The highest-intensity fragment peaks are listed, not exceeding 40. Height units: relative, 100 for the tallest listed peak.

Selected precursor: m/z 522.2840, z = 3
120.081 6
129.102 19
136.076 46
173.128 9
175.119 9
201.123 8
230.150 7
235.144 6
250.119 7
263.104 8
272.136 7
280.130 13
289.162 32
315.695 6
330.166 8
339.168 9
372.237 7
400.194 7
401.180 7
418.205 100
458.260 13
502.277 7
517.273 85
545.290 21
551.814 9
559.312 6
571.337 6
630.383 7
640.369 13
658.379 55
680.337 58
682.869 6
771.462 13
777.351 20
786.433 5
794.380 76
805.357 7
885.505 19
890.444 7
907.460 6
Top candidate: VTKTDILNYVENR
Confidence: 0.99
Modifications: none
Precursor error: +2.9 ppm
Matched intensity: 84%
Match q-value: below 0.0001
Protein: Dihydrolipoamide acetyltransferase component of pyruvate dehydrogenase complex (Celly_0487, F0R9Z3)
Residues whose order the peaks leave open: V1-T2, K3-D5
Fragment annotation: y1 = 175.119 | y2 = 289.162 | y3 = 418.205 | y4 = 517.273 | y5 = 680.337 | y6 = 794.380 | y7 = 907.460 | y11++ = 682.869 | b2 = 201.123 | b5 = 545.290 | b6 = 658.379 | b7 = 771.462 | b8 = 885.505 | y2-NH3 = 272.136 | y3-H2O = 400.194 | y3-NH3 = 401.180 | y6-NH3 = 777.351 | y7-NH3 = 890.444 | b6-H2O = 640.369 | a2 = 173.128 | a6 = 630.383 | int TK = 230.150 | int TDI = 330.166 | int KTDI = 458.260 | imm. Y = 136.076

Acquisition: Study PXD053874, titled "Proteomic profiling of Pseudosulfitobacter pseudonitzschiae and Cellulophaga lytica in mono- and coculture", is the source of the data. The study covers Cellulophaga lytica and Pseudosulfitobacter pseudonitzschiae. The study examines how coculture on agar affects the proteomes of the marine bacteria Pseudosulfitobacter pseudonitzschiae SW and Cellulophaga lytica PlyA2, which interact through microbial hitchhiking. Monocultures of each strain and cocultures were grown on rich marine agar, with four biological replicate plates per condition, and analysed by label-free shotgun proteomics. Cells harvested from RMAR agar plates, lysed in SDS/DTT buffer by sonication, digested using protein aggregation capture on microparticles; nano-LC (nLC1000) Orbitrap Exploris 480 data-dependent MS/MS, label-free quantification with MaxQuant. The enzyme used for digestion was trypsin. MS2 spectra: HCD, acquired on Orbitrap Exploris 480.